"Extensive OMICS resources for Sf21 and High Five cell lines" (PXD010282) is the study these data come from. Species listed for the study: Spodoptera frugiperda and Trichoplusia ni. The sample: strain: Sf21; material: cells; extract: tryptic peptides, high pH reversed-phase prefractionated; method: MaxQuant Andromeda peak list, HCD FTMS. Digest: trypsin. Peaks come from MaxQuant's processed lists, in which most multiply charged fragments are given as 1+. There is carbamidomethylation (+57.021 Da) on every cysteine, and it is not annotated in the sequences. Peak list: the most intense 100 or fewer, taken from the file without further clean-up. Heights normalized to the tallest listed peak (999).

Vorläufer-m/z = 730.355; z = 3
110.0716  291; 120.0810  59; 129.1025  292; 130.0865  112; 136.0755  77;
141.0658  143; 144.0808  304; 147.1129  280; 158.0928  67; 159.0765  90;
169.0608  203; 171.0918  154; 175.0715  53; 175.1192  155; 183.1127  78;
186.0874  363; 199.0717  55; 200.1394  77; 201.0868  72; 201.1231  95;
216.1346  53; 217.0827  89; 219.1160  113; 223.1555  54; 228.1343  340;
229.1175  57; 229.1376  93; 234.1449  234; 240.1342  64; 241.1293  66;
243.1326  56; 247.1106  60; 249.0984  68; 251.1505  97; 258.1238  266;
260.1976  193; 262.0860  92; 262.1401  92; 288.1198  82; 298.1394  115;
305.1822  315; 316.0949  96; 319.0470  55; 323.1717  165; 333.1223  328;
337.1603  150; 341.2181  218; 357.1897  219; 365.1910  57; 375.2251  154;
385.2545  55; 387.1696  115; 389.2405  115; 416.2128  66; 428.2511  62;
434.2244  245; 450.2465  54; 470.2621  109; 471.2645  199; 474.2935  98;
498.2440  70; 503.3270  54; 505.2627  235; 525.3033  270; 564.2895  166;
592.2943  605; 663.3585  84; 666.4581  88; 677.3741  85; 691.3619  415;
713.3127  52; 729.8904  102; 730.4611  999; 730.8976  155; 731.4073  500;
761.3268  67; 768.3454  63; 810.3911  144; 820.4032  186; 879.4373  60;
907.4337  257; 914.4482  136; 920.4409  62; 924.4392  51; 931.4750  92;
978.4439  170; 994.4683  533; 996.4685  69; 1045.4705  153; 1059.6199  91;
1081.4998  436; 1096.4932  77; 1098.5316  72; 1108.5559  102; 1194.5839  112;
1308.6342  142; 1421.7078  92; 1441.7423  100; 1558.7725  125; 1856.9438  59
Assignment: ANM(ox)VAQHLNLSSSEVSAEASK (99%)
Elemental formula: C89H149N27O35S
Share of listed intensity explained: 57%
Bond coverage: 18 of 20
Protein match: SFRICE_006893 (SFRICE_006893, A0A2H1W798)
Residues: 60-80
Taxon: Spodoptera frugiperda
Order not fixed by the main ion series: A1-N2, A5-Q6
Assigned peaks:
mz,ion
110.0716,imm(H)
129.1025,y1-H2O
130.0865,y1-NH3
141.0658,int. SA-H2O
147.1129,y1
158.0928,a2
159.0765,int. SA
169.0608,b2-NH3
175.0715,int. SS
183.1127,int. LS-H2O
186.0874,b2
199.0717,int. SE-H2O
200.1394,int. LN-CO
201.0868,int. AE
201.1231,int. LS
216.1346,y2-H2O
217.0827,int. SE
219.1160,int. M(ox)V-CO
223.1555,int. HL-CO
228.1343,int. LN
229.1175,int. EV
229.1376,int. LN iso1
234.1449,y2
247.1106,int. M(ox)V
251.1505,int. HL
262.0860,int. NM(ox)
288.1198,int. SAE
305.1822,y3
316.0949,b3-NH3
333.1223,b3
337.1603,int. AQH
341.2181,int. LNL
365.1910,int. HLN
416.2128,y4-H2O
428.2511,int. LNLS
434.2244,y4
450.2465,int. AQHL
498.2440,b9++
505.2627,y5
592.2943,y6
691.3619,y7
768.3454,b7
820.4032,y8
879.4373,y17++
907.4337,y9
931.4750,b9-CH4SO
994.4683,y10
1081.4998,y11
1108.5559,b10
1194.5839,y12
1308.6342,y13
1421.7078,y14
1558.7725,y15
1856.9438,y18